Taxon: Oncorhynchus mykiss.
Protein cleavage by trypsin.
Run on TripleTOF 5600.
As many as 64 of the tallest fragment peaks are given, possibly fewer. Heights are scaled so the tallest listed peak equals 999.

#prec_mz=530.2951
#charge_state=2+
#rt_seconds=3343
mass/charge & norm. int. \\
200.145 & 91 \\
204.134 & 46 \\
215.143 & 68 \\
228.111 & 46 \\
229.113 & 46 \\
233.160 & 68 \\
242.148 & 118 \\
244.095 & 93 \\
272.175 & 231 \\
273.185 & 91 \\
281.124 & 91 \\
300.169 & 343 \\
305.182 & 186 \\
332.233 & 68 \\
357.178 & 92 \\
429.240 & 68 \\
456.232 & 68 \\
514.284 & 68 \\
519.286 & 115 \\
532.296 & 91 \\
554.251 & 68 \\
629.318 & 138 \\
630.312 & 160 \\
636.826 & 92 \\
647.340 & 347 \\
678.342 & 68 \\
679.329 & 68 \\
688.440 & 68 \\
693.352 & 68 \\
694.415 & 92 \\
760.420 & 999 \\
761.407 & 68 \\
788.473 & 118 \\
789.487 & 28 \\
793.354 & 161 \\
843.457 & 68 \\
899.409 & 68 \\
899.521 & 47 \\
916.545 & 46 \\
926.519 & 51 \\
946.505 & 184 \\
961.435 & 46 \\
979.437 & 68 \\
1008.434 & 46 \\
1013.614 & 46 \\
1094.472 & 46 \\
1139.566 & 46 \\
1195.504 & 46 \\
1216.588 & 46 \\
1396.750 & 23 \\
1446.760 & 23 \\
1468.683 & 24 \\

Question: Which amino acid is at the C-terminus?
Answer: Lysine, symbol K.

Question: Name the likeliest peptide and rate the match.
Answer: LWIQDVTGK
Estimated confidence: almost certain
Alternatives: none in contention

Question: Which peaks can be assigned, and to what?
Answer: 204.134 y2, 242.148 IQ internal, 244.095 QD internal, 272.175 a2, 300.169 b2, 305.182 y3, 357.178 IQD internal, 519.286 y5, 629.318 y6-H2O, 630.312 y6-NH3, 647.340 y6, 760.420 y7, 946.505 y8

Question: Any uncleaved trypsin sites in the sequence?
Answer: No, none.